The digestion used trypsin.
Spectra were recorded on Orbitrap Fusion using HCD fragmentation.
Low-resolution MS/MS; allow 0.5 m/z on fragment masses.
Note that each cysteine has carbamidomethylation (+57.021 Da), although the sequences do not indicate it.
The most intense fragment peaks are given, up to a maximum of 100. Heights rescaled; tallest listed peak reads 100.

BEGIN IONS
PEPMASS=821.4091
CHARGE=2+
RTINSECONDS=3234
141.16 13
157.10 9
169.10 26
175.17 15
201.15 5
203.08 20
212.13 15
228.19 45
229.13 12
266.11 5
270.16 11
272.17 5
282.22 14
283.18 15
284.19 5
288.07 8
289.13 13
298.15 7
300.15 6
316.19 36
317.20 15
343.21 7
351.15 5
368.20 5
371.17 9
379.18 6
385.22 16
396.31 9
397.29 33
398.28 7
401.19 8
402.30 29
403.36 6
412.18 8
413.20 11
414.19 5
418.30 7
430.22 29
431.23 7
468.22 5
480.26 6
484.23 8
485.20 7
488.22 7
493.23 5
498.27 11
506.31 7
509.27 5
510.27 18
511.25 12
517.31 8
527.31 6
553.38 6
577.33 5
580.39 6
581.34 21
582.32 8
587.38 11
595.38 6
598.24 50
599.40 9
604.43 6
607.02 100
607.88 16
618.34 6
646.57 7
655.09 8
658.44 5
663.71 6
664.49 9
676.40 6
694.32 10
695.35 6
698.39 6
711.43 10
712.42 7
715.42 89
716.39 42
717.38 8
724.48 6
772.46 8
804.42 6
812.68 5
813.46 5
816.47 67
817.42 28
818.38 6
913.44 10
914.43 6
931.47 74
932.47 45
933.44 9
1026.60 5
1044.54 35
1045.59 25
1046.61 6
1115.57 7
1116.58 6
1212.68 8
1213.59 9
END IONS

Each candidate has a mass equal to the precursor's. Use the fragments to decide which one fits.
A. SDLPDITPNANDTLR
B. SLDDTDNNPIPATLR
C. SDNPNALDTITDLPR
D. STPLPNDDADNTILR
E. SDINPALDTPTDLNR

E, SDINPALDTPTDLNR.

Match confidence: 99%
Assigned peaks: 607.02 -> y11++; 715.42 -> y6; 931.47 -> y8; 816.47 -> y7; 598.24 -> b6; 932.47 -> y8 iso1; 716.39 -> y6 iso1; 316.19 -> b3; 1044.54 -> y9; 402.30 -> y3; 430.22 -> b4; 817.42 -> y7 iso1; 1045.59 -> y9 iso1; 581.34 -> b6-NH3; 203.08 -> b2; 510.27 -> b5-NH3; 385.22 -> y3-NH3; 175.17 -> y1; 289.13 -> y2; 413.20 -> b4-NH3; 694.32 -> b7-NH3; 913.44 -> y8-H2O; 711.43 -> b7; 599.40 -> b6 iso1; 157.10 -> y1-H2O; 582.32 -> b6-NH3 iso1; 1212.68 -> y11; 412.18 -> b4-H2O; 517.31 -> y4; 1115.57 -> y10; 298.15 -> b3-H2O; 431.23 -> b4 iso1; 527.31 -> b5; 580.39 -> b6-H2O; 618.34 -> y5; 1116.58 -> y10 iso1; 403.36 -> y3 iso1; 695.35 -> b7-NH3 iso1; 698.39 -> y6-NH3; 272.17 -> y2-NH3; 509.27 -> b5-H2O; 1026.60 -> y9-H2O